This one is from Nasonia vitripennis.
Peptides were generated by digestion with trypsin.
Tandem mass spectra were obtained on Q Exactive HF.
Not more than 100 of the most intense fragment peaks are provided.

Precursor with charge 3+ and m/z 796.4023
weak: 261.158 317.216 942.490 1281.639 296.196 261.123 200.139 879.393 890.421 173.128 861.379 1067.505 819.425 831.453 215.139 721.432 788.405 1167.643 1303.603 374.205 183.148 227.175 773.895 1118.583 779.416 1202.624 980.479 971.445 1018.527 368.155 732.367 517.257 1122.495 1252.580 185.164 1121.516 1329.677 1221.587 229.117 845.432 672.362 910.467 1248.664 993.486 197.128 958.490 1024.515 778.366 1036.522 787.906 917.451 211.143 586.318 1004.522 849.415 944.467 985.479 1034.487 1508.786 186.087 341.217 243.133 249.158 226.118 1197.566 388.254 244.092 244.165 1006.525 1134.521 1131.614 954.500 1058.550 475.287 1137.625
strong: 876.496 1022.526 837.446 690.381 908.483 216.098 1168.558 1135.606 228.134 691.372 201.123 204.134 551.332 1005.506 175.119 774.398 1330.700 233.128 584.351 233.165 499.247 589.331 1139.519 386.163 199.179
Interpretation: TNSTITC[+57.0215]TPYLINAFTNSALGK (confident, 99%)
Protein: Major facilitator superfamily (MFS) profile domain-containing protein (A0A7M7TCX0); Position in protein: 292-313; Species: Nasonia vitripennis; Neutral mass: 2386.185 Da
Ion assignments: {"y2": 204.134, "y3": 317.216, "y4": 388.254, "y5": 475.287, "y6": 589.331, "y7": 690.381, "y8": 837.446, "y9": 908.483, "y10": 1022.526, "y11": 1135.606, "y14": 1508.786, "b2": 216.098, "b5": 517.257, "b8": 879.393, "b10": 1139.519, "b11": 1252.580, "y7-H2O": 672.362, "y8-H2O": 819.425, "y10-H2O": 1004.522, "y10-NH3": 1005.506, "y11-NH3": 1118.583, "b4-H2O": 386.163, "b5-H2O": 499.247, "b8-H2O": 861.379, "b10-NH3": 1122.495, "internal LIN": 341.217, "internal PYL": 374.205}